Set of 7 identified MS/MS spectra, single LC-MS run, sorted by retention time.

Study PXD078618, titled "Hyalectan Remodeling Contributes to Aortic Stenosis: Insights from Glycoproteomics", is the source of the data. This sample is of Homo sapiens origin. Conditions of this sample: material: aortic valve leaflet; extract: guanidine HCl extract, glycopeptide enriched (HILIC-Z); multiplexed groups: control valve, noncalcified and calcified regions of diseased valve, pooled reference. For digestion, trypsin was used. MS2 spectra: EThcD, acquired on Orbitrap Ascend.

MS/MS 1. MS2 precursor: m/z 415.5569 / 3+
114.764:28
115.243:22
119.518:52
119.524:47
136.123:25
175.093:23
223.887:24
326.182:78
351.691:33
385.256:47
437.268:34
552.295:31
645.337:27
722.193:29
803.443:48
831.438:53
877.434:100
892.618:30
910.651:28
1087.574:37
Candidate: [+304.2071]-DDNPNLPR
Confidence in the match: very likely, 90%
Calculated mass: 1243.6482 Da
Explained intensity: 31%
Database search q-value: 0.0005
Protein match: Albumin (ALB, P02768)
Location: 131-138
Taxon: Homo sapiens
Residues the ladder does not order: N3-N5, L6-P7
Marked peaks:
114.764:28 <unassigned>
115.243:22 <unassigned>
119.518:52 <unassigned>
119.524:47 <unassigned>
136.123:25 <unassigned>
175.093:23 <unassigned>
223.887:24 <unassigned>
326.182:78 <unassigned>
351.691:33 <unassigned>
385.256:47 <y3>
437.268:34 <c1>
552.295:31 <c2>
645.337:27 <unassigned>
722.193:29 <unassigned>
803.443:48 <unassigned>
831.438:53 <unassigned>
877.434:100 <c5>
892.618:30 <unassigned>
910.651:28 <unassigned>
1087.574:37 <c7>

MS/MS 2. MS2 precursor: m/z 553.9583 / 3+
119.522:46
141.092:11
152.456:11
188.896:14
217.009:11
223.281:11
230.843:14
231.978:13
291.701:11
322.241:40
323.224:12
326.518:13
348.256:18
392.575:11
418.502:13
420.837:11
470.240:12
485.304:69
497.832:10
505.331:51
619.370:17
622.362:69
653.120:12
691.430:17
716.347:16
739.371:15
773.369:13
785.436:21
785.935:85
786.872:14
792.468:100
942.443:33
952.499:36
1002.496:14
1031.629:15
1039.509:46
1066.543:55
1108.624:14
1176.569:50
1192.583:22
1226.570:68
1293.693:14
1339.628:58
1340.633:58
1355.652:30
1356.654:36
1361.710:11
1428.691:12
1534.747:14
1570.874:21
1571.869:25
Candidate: [+304.2071]-YHLGC[+57.0215]NC[+57.0215]K[+304.2071]
Confidence in the match: near certain, 99%
Calculated mass: 1658.8518 Da
Explained intensity: 39%
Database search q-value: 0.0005
Protein match: Metalloproteinase inhibitor 3 (TIMP3, P35625)
Location: 139-146
Taxon: Homo sapiens
Residues the ladder does not order: none
Marked peaks:
119.522:46 <unassigned>
141.092:11 <unassigned>
152.456:11 <unassigned>
188.896:14 <unassigned>
217.009:11 <unassigned>
223.281:11 <unassigned>
230.843:14 <unassigned>
231.978:13 <unassigned>
291.701:11 <unassigned>
322.241:40 <unassigned>
323.224:12 <unassigned>
326.518:13 <unassigned>
348.256:18 <unassigned>
392.575:11 <unassigned>
418.502:13 <unassigned>
420.837:11 <unassigned>
470.240:12 <unassigned>
485.304:69 <c1>
497.832:10 <unassigned>
505.331:51 <unassigned>
619.370:17 <unassigned>
622.362:69 <c2>
653.120:12 <unassigned>
691.430:17 <unassigned>
716.347:16 <unassigned>
739.371:15 <unassigned>
773.369:13 <unassigned>
785.436:21 <unassigned>
785.935:85 <unassigned>
786.872:14 <unassigned>
792.468:100 <c4>
942.443:33 <y5>
952.499:36 <c5>
1002.496:14 <unassigned>
1031.629:15 <unassigned>
1039.509:46 <z6>
1066.543:55 <c6>
1108.624:14 <unassigned>
1176.569:50 <z7>
1192.583:22 <y7>
1226.570:68 <c7>
1293.693:14 <unassigned>
1339.628:58 <unassigned>
1340.633:58 <unassigned>
1355.652:30 <unassigned>
1356.654:36 <unassigned>
1361.710:11 <unassigned>
1428.691:12 <unassigned>
1534.747:14 <unassigned>
1570.874:21 <unassigned>
1571.869:25 <unassigned>

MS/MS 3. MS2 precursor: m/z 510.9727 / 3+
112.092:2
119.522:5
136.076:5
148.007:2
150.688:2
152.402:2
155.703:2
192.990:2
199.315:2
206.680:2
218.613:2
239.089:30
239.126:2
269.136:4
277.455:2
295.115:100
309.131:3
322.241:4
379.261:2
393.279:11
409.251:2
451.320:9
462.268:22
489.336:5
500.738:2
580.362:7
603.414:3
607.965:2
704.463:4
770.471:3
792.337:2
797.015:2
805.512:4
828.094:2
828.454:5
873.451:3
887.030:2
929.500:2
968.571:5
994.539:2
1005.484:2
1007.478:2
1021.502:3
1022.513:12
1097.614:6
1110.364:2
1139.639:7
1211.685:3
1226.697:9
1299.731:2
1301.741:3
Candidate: [+304.2071]-ALPTTYEK[+304.2071]
Confidence in the match: near certain, 99%
Calculated mass: 1529.8950 Da
Explained intensity: 23%
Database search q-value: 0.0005
Protein match: Complement component C9 (C9, P02748)
Location: 325-332
Taxon: Homo sapiens
Residues the ladder does not order: none
Marked peaks:
112.092:2 <unassigned>
119.522:5 <unassigned>
136.076:5 <immonium Y>
148.007:2 <unassigned>
150.688:2 <unassigned>
152.402:2 <unassigned>
155.703:2 <unassigned>
192.990:2 <unassigned>
199.315:2 <unassigned>
206.680:2 <unassigned>
218.613:2 <unassigned>
239.089:30 <unassigned>
239.126:2 <unassigned>
269.136:4 <unassigned>
277.455:2 <unassigned>
295.115:100 <unassigned>
309.131:3 <unassigned>
322.241:4 <unassigned>
379.261:2 <unassigned>
393.279:11 <c1>
409.251:2 <unassigned>
451.320:9 <y1>
462.268:22 <unassigned>
489.336:5 <b2>
500.738:2 <unassigned>
580.362:7 <y2>
603.414:3 <c3>
607.965:2 <unassigned>
704.463:4 <c4>
770.471:3 <b5-H2O>
792.337:2 <unassigned>
797.015:2 <unassigned>
805.512:4 <c5>
828.094:2 <unassigned>
828.454:5 <z4>
873.451:3 <unassigned>
887.030:2 <unassigned>
929.500:2 <z5>
968.571:5 <c6>
994.539:2 <unassigned>
1005.484:2 <unassigned>
1007.478:2 <unassigned>
1021.502:3 <unassigned>
1022.513:12 <unassigned>
1097.614:6 <c7>
1110.364:2 <unassigned>
1139.639:7 <z7>
1211.685:3 <unassigned>
1226.697:9 <unassigned>
1299.731:2 <unassigned>
1301.741:3 <unassigned>

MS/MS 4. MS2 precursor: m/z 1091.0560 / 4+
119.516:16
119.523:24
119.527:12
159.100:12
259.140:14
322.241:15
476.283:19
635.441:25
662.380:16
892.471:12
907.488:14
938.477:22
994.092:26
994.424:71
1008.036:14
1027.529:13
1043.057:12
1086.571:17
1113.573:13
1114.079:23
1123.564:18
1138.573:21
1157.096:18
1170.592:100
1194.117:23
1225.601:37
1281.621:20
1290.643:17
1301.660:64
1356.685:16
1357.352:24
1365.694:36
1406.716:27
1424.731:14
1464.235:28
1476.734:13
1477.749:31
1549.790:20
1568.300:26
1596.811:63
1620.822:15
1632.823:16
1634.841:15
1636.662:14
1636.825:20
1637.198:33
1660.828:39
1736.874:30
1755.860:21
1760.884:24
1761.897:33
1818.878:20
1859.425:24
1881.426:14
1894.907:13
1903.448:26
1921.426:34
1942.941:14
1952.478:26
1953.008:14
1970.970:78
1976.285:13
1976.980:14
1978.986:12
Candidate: [+304.2071]-TVLC[+57.0215]GTC[+57.0215]GQPADK[+304.2071]ASASGSGAQVGGPISSGSSASSVTVTR
Confidence in the match: very likely, 90%
Calculated mass: 4360.1884 Da
Explained intensity: 50%
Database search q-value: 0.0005
Protein match: Prelamin-A/C (LMNA, P02545)
Location: 585-624
Taxon: Homo sapiens
Residues the ladder does not order: T1-L3, C4-G5, T6-C7, P10-A14, A16-S17, S19-A21, G25-I27, S29-S31, S32-S34, S35-V36, T37-T39
Marked peaks:
119.516:16 <unassigned>
119.523:24 <unassigned>
119.527:12 <unassigned>
159.100:12 <z1>
259.140:14 <y2-NH3>
322.241:15 <unassigned>
476.283:19 <y4>
635.441:25 <c3>
662.380:16 <y6>
892.471:12 <z9+H>
907.488:14 <y9>
938.477:22 <unassigned>
994.092:26 <unassigned>
994.424:71 <unassigned>
1008.036:14 <unassigned>
1027.529:13 <y31³⁺>
1043.057:12 <c14²⁺>
1086.571:17 <c15²⁺>
1113.573:13 <c7>
1114.079:23 <unassigned>
1123.564:18 <z12+H>
1138.573:21 <y12>
1157.096:18 <b17²⁺>
1170.592:100 <c8>
1194.117:23 <c18²⁺>
1225.601:37 <y13>
1281.621:20 <b9>
1290.643:17 <unassigned>
1301.660:64 <c21²⁺>
1356.685:16 <unassigned>
1357.352:24 <unassigned>
1365.694:36 <c22²⁺>
1406.716:27 <b23²⁺>
1424.731:14 <unassigned>
1464.235:28 <unassigned>
1476.734:13 <z16>
1477.749:31 <z16+H>
1549.790:20 <y17>
1568.300:26 <unassigned>
1596.811:63 <z32²⁺>
1620.822:15 <c28²⁺>
1632.823:16 <z18>
1634.841:15 <unassigned>
1636.662:14 <unassigned>
1636.825:20 <unassigned>
1637.198:33 <unassigned>
1660.828:39 <unassigned>
1736.874:30 <unassigned>
1755.860:21 <z35²⁺>
1760.884:24 <z19>
1761.897:33 <z19+H>
1818.878:20 <unassigned>
1859.425:24 <unassigned>
1881.426:14 <unassigned>
1894.907:13 <unassigned>
1903.448:26 <unassigned>
1921.426:34 <unassigned>
1942.941:14 <unassigned>
1952.478:26 <unassigned>
1953.008:14 <unassigned>
1970.970:78 <unassigned>
1976.285:13 <unassigned>
1976.980:14 <z22+H>
1978.986:12 <unassigned>

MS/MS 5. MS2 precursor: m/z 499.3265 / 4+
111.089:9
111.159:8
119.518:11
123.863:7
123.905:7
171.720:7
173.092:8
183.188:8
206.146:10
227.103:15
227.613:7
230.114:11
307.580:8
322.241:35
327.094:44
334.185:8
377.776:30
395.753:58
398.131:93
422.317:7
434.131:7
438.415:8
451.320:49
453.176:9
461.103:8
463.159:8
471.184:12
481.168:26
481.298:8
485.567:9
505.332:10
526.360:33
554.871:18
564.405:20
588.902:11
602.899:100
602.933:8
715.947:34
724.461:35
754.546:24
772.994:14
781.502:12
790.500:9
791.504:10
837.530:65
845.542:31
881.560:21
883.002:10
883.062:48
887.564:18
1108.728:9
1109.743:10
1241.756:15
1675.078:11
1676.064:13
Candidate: [+304.2071]-K[+304.2071]IPSGLPELK[+304.2071]
Confidence in the match: near certain, 99%
Calculated mass: 1993.2757 Da
Explained intensity: 42%
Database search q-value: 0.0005
Protein match: Asporin (ASPN, Q9BXN1)
Location: 303-312
Taxon: Homo sapiens
Residues the ladder does not order: I2-S4, P7-E8
Marked peaks:
111.089:9 <unassigned>
111.159:8 <unassigned>
119.518:11 <unassigned>
123.863:7 <unassigned>
123.905:7 <unassigned>
171.720:7 <unassigned>
173.092:8 <unassigned>
183.188:8 <unassigned>
206.146:10 <unassigned>
227.103:15 <internal-PE>
227.613:7 <unassigned>
230.114:11 <unassigned>
307.580:8 <unassigned>
322.241:35 <unassigned>
327.094:44 <unassigned>
334.185:8 <unassigned>
377.776:30 <c1²⁺>
395.753:58 <y4²⁺>
398.131:93 <unassigned>
422.317:7 <unassigned>
434.131:7 <unassigned>
438.415:8 <unassigned>
451.320:49 <y1>
453.176:9 <unassigned>
461.103:8 <unassigned>
463.159:8 <unassigned>
471.184:12 <unassigned>
481.168:26 <unassigned>
481.298:8 <unassigned>
485.567:9 <unassigned>
505.332:10 <unassigned>
526.360:33 <c4²⁺>
554.871:18 <c5²⁺>
564.405:20 <y2>
588.902:11 <unassigned>
602.899:100 <b6²⁺>
602.933:8 <unassigned>
715.947:34 <b8²⁺>
724.461:35 <c8²⁺>
754.546:24 <c1>
772.994:14 <unassigned>
781.502:12 <unassigned>
790.500:9 <y4>
791.504:10 <unassigned>
837.530:65 <unassigned>
845.542:31 <unassigned>
881.560:21 <unassigned>
883.002:10 <unassigned>
883.062:48 <unassigned>
887.564:18 <z5>
1108.728:9 <c5>
1109.743:10 <unassigned>
1241.756:15 <z9>
1675.078:11 <unassigned>
1676.064:13 <unassigned>

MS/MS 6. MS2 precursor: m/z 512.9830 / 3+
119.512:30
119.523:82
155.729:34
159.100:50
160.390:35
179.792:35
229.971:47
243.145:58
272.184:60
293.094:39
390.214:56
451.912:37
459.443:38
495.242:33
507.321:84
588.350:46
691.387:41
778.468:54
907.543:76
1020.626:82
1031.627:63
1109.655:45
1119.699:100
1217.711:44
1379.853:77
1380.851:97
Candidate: [+304.2071]-ANRPFLVFIR
Confidence in the match: near certain, 99%
Calculated mass: 1535.9261 Da
Explained intensity: 51%
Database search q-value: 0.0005
Protein match: Antithrombin-III (SERPINC1, P01008)
Location: 436-445
Taxon: Homo sapiens
Residues the ladder does not order: A1-N2, R3-P4
Marked peaks:
119.512:30 <unassigned>
119.523:82 <unassigned>
155.729:34 <unassigned>
159.100:50 <z1>
160.390:35 <unassigned>
179.792:35 <unassigned>
229.971:47 <unassigned>
243.145:58 <unassigned>
272.184:60 <z2>
293.094:39 <unassigned>
390.214:56 <unassigned>
451.912:37 <unassigned>
459.443:38 <unassigned>
495.242:33 <unassigned>
507.321:84 <c2>
588.350:46 <unassigned>
691.387:41 <unassigned>
778.468:54 <z6>
907.543:76 <c5>
1020.626:82 <c6>
1031.627:63 <z8>
1109.655:45 <unassigned>
1119.699:100 <c7>
1217.711:44 <unassigned>
1379.853:77 <c9>
1380.851:97 <c9 M+1>

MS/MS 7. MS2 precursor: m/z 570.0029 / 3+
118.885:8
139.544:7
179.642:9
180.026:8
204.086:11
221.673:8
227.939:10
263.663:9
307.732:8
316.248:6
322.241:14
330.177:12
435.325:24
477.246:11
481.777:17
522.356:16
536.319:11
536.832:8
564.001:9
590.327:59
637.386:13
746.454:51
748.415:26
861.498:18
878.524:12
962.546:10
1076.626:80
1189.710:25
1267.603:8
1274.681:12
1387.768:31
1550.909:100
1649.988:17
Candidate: [+304.2071]-LSDAGITPLFLTR
Confidence in the match: near certain, 99%
Calculated mass: 1706.9892 Da
Explained intensity: 61%
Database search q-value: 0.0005
Protein match: Collagen alpha-3(VI) chain (COL6A3, P12111)
Location: 2533-2545
Taxon: Homo sapiens
Residues the ladder does not order: A4-G5, F10-T12
Marked peaks:
118.885:8 <unassigned>
139.544:7 <unassigned>
179.642:9 <unassigned>
180.026:8 <unassigned>
204.086:11 <unassigned>
221.673:8 <unassigned>
227.939:10 <unassigned>
263.663:9 <unassigned>
307.732:8 <unassigned>
316.248:6 <unassigned>
322.241:14 <unassigned>
330.177:12 <unassigned>
435.325:24 <c1>
477.246:11 <unassigned>
481.777:17 <unassigned>
522.356:16 <c2>
536.319:11 <y4>
536.832:8 <unassigned>
564.001:9 <p-H2O³⁺>
590.327:59 <unassigned>
637.386:13 <c3>
746.454:51 <y6>
748.415:26 <b5>
861.498:18 <b6>
878.524:12 <c6>
962.546:10 <b7>
1076.626:80 <c8>
1189.710:25 <c9>
1267.603:8 <unassigned>
1274.681:12 <z12>
1387.768:31 <unassigned>
1550.909:100 <c12>
1649.988:17 <unassigned>